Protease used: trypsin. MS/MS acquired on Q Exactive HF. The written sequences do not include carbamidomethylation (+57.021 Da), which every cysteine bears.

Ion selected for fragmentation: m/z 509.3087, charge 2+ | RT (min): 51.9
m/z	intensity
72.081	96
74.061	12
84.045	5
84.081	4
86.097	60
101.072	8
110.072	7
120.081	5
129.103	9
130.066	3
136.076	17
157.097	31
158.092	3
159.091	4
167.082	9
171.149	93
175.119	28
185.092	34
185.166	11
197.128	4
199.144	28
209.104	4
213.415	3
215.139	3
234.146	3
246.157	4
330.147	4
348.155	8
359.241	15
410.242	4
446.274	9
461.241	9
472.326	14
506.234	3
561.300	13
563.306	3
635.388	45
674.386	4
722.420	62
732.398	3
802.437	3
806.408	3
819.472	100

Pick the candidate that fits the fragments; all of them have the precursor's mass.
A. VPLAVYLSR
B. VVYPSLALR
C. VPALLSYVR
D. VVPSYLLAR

D, namely VVPSYLLAR. Matches (b and y ions) = 2 for A, 6 for B, 2 for C and 9 for D.

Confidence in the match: 99%
Peak labels:
- immonium V, 72.081
- immonium L/I, 86.097
- immonium Y, 136.076
- int PS-CO, 157.097
- y1-NH3, 158.092
- int PS-H2O, 167.082
- a2, 171.149
- y1, 175.119
- int PS, 185.092
- int VP, 197.128
- b2, 199.144
- y2, 246.157
- int PSY-H2O, 330.147
- int PSY, 348.155
- y3, 359.241
- y7++, 410.242
- int PSYL, 461.241
- y4, 472.326
- y5, 635.388
- y6, 722.420
- y7, 819.472